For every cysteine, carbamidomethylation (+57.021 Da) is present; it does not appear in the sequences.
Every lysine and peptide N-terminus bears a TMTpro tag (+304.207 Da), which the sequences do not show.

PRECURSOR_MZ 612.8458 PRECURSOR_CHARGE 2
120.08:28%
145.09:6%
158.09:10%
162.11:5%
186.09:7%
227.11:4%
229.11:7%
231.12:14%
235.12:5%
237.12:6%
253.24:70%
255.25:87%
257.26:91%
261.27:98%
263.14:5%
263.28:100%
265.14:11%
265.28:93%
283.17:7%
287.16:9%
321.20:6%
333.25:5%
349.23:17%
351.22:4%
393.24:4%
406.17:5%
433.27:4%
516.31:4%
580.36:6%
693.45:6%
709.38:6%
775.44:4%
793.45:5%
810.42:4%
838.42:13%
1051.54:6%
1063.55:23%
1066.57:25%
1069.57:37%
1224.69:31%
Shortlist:
#1 QFEELVR (very weak)
Observed mass: 1223.677 Da
Assigned peaks: F immonium = 120.08 | y_1-NH3 = 158.09 | b_1 = 433.27 | y_4 = 516.31 | b_3 = 709.38 | b_4 = 838.42 | precursor = 1224.69

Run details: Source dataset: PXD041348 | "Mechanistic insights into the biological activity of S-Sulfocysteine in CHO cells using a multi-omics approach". Taxon: Cricetulus griseus. Conditions of this sample: run type: fraction series; strain: CHO-K1 GS; material: cells; extract: tryptic peptides, high pH reversed-phase fraction; fraction: fraction 2. Digestion: trypsin. Data acquired on timsTOF Pro.